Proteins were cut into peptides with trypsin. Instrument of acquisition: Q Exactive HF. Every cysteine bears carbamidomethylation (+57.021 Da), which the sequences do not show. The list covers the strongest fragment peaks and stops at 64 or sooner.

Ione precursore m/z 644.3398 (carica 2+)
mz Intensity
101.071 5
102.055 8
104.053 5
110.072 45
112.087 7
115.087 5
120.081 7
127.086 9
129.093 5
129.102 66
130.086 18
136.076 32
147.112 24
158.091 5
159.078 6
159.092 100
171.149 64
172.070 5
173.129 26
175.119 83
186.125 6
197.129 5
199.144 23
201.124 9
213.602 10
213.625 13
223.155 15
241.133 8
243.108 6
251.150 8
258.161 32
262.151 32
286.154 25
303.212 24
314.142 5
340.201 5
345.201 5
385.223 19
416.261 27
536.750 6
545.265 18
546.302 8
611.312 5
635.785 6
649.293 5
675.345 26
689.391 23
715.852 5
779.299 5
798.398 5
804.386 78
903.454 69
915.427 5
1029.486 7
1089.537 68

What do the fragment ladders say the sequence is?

Precursor m/z 644.3398, charge 2+, neutral mass 1286.665 Da.

y series, C-terminal end first, starting from the mass of water plus a proton (19.018):
y1 175.119: +156.101 = R
y2 303.212: +128.093 = K
y4 546.302: +243.090 = a gap that could be D + Q, or E + N, or G + W
y5 675.345: +129.043 = E
y6 804.386: +129.041 = E
y7 903.454: +99.068 = V
y8 1089.537: +186.083 = W
Subtract the last y ion from the whole peptide (MH+): 198.14 = perhaps V + V

Stepping through the b ions from the N-terminus, beginning from a proton (1.007):
b2 199.144: +198.137 = perhaps V + V
b3 385.223: +186.079 = W

What the steps support is <gap 198.137>WVEE<gap 243.090>KR; they leave the rest open.

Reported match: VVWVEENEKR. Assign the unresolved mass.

198.137 Da is VV, whose residues add up to 198.137.
243.090 Da is NE, whose residues add up to 243.086.
Whole peptide: calculated 1286.662 Da, measured 1286.665.

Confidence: 0.99
Assignments: y1 = 175.119; y2 = 303.212; y4 = 546.302; y5 = 675.345; y6 = 804.386; y7 = 903.454; y8 = 1089.537; y8(2+) = 545.265; b2 = 199.144; b3 = 385.223; y1-17 = 158.091; y8-17(2+) = 536.750; a2 = 171.149; internal VW-28 = 258.161; internal VW = 286.154; immonium E = 102.055; immonium R-17 = 112.087; immonium W = 159.092